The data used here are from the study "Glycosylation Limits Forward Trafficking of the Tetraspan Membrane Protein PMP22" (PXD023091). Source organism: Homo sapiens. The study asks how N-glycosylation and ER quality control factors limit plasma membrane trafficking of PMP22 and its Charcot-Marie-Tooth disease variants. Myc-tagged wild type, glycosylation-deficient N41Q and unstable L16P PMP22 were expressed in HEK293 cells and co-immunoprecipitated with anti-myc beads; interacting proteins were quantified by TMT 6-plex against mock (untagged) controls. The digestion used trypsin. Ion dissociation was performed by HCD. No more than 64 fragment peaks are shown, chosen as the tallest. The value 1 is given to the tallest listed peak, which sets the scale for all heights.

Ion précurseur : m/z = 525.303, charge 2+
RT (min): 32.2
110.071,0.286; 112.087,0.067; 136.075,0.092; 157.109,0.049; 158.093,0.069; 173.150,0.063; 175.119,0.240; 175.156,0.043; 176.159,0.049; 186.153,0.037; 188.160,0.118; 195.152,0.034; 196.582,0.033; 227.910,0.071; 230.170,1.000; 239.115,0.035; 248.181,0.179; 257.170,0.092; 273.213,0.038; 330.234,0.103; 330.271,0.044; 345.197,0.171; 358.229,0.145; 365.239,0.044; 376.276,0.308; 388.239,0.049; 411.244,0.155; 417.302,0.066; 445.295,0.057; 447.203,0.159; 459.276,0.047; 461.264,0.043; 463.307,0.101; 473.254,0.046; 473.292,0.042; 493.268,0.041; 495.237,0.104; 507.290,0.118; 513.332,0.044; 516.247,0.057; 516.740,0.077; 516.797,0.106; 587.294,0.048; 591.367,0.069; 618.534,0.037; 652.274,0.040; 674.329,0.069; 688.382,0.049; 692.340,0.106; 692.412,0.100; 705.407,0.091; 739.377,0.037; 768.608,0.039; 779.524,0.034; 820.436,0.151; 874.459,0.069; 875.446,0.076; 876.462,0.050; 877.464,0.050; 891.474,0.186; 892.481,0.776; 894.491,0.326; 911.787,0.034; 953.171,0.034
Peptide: no reliable match
Precursor neutral mass: 1048.591 Da